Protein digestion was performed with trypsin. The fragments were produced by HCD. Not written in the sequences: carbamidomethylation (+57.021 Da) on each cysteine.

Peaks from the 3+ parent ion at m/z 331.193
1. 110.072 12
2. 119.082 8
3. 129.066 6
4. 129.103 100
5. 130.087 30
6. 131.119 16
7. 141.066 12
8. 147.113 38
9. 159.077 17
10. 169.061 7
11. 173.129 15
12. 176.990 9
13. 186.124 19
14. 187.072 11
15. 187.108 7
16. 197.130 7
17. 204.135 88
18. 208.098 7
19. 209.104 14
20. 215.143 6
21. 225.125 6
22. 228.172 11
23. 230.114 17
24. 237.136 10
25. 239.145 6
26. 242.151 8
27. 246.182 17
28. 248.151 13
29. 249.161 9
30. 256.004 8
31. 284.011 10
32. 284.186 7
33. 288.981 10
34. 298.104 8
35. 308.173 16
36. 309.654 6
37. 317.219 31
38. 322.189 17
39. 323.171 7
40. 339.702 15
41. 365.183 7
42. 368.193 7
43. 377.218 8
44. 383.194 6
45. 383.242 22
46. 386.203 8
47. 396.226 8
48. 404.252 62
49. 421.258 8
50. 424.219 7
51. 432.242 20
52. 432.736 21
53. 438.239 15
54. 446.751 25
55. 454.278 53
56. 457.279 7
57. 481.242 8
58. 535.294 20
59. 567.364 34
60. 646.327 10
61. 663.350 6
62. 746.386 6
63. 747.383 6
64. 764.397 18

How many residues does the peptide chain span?
Residue count: 9.

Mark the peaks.
129.103 [y1-18]; 130.087 [y1-17]; 147.113 [y1]; 186.124 [y2-18]; 187.108 [y2-17]; 204.135 [y2]; 228.172 [b2]; 317.219 [y3]; 323.171 [y6-18^2+]; 404.252 [y4]; 438.239 [y8-17^2+]; 446.751 [y8^2+]; 457.279 [b4]; 535.294 [y5]; 646.327 [y6-17]; 663.350 [y6]; 746.386 [y7-18]; 764.397 [y7]

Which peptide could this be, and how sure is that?
1) VKTQMSLGK: 99%

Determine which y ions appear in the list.
y1, y2, y3, y4, y5, y6, y7 and y8.

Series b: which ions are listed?
b2 and b4.

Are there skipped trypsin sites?
The count is 1, after K2.

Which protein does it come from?
Mitogen-activated protein kinase kinase kinase 13 (MAP3K13, O43283), residues 916 to 924.